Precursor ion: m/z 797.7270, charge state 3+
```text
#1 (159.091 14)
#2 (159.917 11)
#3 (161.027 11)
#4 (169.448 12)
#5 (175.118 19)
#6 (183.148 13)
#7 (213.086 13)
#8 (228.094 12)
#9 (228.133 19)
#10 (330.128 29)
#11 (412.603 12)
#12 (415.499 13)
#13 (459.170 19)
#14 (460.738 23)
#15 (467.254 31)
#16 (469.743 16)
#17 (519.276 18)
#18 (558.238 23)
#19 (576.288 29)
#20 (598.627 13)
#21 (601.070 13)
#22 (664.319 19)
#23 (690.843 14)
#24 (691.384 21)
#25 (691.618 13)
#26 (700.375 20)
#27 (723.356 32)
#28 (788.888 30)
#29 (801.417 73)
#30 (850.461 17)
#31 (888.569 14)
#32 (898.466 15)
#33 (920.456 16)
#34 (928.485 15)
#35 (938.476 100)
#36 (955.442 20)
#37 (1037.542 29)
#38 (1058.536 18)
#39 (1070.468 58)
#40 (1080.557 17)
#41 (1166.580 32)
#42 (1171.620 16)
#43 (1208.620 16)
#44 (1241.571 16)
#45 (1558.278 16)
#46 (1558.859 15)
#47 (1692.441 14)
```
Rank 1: VPGVDAPTLTEAGIDMTFTNWR
Confidence in the match: 0.90
PTMs: none; Elemental formula: C106H163N27O34S; Monoisotopic mass: 2390.1576 Da; Share of listed intensity explained: 22%; Cleavages seen: 8 of 21; Precursor neutral mass: 2390.159 Da
Fragment assignments:
```text
#1 (159.091 14) (imm W)
#2 (159.917 11) (?)
#3 (161.027 11) (?)
#4 (169.448 12) (?)
#5 (175.118 19) (y1)
#6 (183.148 13) (?)
#7 (213.086 13) (?)
#8 (228.094 12) (?)
#9 (228.133 19) (?)
#10 (330.128 29) (?)
#11 (412.603 12) (?)
#12 (415.499 13) (?)
#13 (459.170 19) (?)
#14 (460.738 23) (?)
#15 (467.254 31) (?)
#16 (469.743 16) (?)
#17 (519.276 18) (?)
#18 (558.238 23) (?)
#19 (576.288 29) (y4)
#20 (598.627 13) (?)
#21 (601.070 13) (?)
#22 (664.319 19) (?)
#23 (690.843 14) (?)
#24 (691.384 21) (?)
#25 (691.618 13) (?)
#26 (700.375 20) (?)
#27 (723.356 32) (y5)
#28 (788.888 30) (?)
#29 (801.417 73) (?)
#30 (850.461 17) (b9)
#31 (888.569 14) (?)
#32 (898.466 15) (?)
#33 (920.456 16) (?)
#34 (928.485 15) (?)
#35 (938.476 100) (?)
#36 (955.442 20) (y7)
#37 (1037.542 29) (?)
#38 (1058.536 18) (?)
#39 (1070.468 58) (y8)
#40 (1080.557 17) (b11)
#41 (1166.580 32) (?)
#42 (1171.620 16) (?)
#43 (1208.620 16) (b13)
#44 (1241.571 16) (?)
#45 (1558.278 16) (?)
#46 (1558.859 15) (?)
#47 (1692.441 14) (?)
```

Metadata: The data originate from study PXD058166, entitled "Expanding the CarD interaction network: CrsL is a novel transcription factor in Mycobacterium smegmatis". The sample under study is from Mycolicibacterium smegmatis. Conditions of this sample: material: cells; genotype: ApeB-FLAG; treatment: anhydrotetracycline induction; dose: 10 ng/mL anhydrotetracycline; time: stationary phase (24 h); medium: Middlebrook 7H9 with 0.2% glycerol and 0.05% Tween 80; extract: anti-FLAG immunoprecipitation eluate. Proteolytic enzyme: trypsin. Instrument: Orbitrap Fusion Lumos; fragmentation: HCD.